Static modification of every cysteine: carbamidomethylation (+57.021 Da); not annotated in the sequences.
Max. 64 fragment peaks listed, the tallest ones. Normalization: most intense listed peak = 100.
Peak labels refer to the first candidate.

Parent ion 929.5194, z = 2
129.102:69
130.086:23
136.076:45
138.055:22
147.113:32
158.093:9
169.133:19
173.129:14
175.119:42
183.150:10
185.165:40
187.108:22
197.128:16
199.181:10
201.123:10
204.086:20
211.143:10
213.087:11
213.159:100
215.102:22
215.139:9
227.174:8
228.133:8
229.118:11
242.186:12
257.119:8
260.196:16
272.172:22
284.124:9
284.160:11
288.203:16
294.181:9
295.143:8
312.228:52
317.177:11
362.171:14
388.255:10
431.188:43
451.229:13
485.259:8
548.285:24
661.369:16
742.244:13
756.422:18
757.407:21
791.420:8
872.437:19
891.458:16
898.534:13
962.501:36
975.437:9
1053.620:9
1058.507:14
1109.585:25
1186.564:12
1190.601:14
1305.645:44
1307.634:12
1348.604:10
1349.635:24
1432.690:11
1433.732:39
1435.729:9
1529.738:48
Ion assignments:
  147.113 y1 +K
  260.196 y2 +L
  388.255 y4 +GA
  548.285 y5 +C
  661.369 y6 +L
  891.458 y8 +TE
  962.501 y9 +A
  1190.601 y11 +EV
  1305.645 y12 +D
  1433.732 y13 +K
  213.159 b2 +IV
  312.228 b3 +V
  129.102 y1-H2O
  130.086 y1-NH3
  242.186 y2-H2O
  185.165 a2
Interpretation: IVVIKDEVATELCGALK
How sure: 99%
PTMs: only the fixed ones
Theoretical neutral mass: 1857.0281 Da
Explained intensity: 42%
Bonds covered: 12 of 16
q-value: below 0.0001

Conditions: Derived from Schistosoma mansoni. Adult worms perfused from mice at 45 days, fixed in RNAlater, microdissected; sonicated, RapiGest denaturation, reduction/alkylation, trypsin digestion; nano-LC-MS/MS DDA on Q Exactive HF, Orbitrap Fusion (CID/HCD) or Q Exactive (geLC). Conditions of this sample: material: male head; time: adult, 45 days after mouse infection; sex: male. The protease used was trypsin.